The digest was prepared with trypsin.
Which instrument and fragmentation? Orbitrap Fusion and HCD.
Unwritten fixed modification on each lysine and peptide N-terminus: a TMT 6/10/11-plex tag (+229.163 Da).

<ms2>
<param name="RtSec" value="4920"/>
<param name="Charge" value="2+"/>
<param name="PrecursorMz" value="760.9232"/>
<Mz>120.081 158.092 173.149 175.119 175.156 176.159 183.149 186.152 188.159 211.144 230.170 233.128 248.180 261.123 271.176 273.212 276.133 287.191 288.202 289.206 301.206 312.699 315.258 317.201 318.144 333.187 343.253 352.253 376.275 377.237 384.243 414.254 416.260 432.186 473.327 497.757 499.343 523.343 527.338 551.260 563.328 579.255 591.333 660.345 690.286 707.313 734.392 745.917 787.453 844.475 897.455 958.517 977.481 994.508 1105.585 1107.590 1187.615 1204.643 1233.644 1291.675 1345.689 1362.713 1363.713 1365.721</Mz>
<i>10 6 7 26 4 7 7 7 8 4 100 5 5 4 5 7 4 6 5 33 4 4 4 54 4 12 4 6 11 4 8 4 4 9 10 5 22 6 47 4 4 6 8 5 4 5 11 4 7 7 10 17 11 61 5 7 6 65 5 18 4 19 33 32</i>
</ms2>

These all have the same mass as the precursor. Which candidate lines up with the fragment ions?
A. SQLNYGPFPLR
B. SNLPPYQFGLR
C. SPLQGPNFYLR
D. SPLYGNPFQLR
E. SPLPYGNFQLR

Answer: E
Matching the b and y ions to the spectrum gives 5 for A, 5 for B, 10 for C, 14 for D and 18 for E.

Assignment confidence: 0.99
Fragment matches: 230.170 whole tag; 1204.643 y10; 994.508 y8; 317.201 b1; 527.338 b3; 289.206 a1; 175.119 y1; 499.343 a3; 958.517 b7; 977.481 y8-NH3; 734.392 y6; 120.081 F immonium; 897.455 y7; 432.186 int PYGN; 1107.590 y9; 183.149 int PL-CO; 787.453 b5; 844.475 b6; 579.255 int PYGNF; 1187.615 y10-NH3; 158.092 y1-NH3; 288.202 y2; 233.128 int PY-CO; 707.313 int PYGNFQ; 497.757 y8++; 1105.585 b8; 271.176 y2-NH3; 660.345 y5-NH3; 1233.644 b9; 563.328 y4; 414.254 b2; 276.133 int FQ; 261.123 int PY; 211.144 int PL; 416.260 y3; 318.144 int PYG